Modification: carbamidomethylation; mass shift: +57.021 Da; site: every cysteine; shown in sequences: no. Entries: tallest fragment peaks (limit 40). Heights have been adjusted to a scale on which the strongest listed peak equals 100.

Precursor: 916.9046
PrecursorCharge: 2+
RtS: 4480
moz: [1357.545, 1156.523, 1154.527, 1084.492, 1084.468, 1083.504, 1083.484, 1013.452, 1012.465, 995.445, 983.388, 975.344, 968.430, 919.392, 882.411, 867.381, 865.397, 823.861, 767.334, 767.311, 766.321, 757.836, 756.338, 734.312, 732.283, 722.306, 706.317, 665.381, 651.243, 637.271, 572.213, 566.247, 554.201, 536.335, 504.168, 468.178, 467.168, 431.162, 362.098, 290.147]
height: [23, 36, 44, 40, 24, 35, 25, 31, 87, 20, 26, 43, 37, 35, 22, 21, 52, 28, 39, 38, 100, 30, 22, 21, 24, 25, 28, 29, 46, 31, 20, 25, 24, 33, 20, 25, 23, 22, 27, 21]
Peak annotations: 467.168 is y3 +CCK | 637.271 is y4 +K(+42.01) | 766.321 is y5 +E | 865.397 is y6 +V | 1012.465 is y7 +F | 1083.504 is y8 +A | 1154.527 is y9 +A | 968.430 is b9 | 995.445 is y7-NH3
Candidates:
1) AVMDDFAAFVEK(+42.01)CCK - more likely than not
2) AVMDDFAAFVEKCCK(+42.01) - less likely
Organism: Homo sapiens; Precursor neutral mass: 1831.795 Da

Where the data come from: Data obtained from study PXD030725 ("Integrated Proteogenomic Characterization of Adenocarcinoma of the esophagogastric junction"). This sample is of Homo sapiens origin. Proteomic and phosphoproteomic profiling of esophagogastric junction adenocarcinoma tumors and paired normal adjacent tissues from patients. The design supports tumor versus normal adjacent tissue comparisons and comparison of proteomic subtypes among tumors. Digestion of the proteins employed trypsin. Spectra were acquired on autoflex.